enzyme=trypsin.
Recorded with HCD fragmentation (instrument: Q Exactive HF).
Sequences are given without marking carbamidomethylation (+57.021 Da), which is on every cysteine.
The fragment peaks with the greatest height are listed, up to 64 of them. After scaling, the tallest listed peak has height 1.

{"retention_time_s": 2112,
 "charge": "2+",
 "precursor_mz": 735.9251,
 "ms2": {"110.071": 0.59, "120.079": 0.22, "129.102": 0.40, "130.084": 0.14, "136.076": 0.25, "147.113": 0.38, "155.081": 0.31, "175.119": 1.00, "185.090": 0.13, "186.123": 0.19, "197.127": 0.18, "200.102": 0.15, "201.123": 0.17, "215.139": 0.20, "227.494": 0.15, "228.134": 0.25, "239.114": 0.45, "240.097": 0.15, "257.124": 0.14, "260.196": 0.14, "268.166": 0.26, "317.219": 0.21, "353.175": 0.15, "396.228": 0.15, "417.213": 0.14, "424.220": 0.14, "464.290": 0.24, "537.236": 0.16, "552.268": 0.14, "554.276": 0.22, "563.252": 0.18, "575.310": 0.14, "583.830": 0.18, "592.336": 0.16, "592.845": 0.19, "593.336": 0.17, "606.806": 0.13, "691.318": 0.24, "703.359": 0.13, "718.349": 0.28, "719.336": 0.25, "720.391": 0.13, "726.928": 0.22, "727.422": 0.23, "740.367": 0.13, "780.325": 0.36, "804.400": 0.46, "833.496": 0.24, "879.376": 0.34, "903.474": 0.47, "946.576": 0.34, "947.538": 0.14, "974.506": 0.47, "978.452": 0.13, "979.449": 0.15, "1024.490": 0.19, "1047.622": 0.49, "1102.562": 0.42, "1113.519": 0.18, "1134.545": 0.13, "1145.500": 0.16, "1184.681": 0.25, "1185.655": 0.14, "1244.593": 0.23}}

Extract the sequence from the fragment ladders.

A precursor at m/z 735.9251 with charge 2+ means a neutral mass of 1469.836 Da.

y series, C-terminal residue first, counted from water plus a proton (19.018):
y1 147.113: +128.095 = K
y2 260.196: +113.083 = L/I
y3 317.219: +57.023 = G
y4 464.290: +147.071 = F
y5 592.336: +128.046 = Q
y6 720.391: +128.055 = Q
y8 946.576: +226.185 = possibly L/I + L/I
y9 1047.622: +101.046 = T
y10 1184.681: +137.059 = H
What remains between the final y ion and the whole peptide (MH+)? 286.16 = a gap (residues unknown)

So far the sequence reads (286.16 Da)HT(226.185 Da)QQFGLK, with masses in place of the unread parts. Any L could be I.

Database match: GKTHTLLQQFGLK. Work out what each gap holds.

GKT weighs 286.164, for the gap of 286.16.
LL weighs 226.168, for the gap of 226.185.
The whole peptide comes to 1469.835 Da, against 1469.836 measured.

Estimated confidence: 0.99
Peak labels: {"110.071": "imm(H)", "120.079": "imm(F)", "129.102": "y(1)-H2O", "130.084": "y(1)-NH3", "147.113": "y(1)", "186.123": "b(2)", "260.196": "y(2)", "317.219": "y(3)", "464.290": "y(4)", "575.310": "y(5)-NH3", "583.830": "y(10)-H2O²⁺", "592.336": "y(5)", "592.845": "y(10)²⁺", "720.391": "y(6)", "726.928": "prec-H2O²⁺", "727.422": "prec-NH3²⁺", "833.496": "y(7)", "946.576": "y(8)", "1047.622": "y(9)", "1184.681": "y(10)"}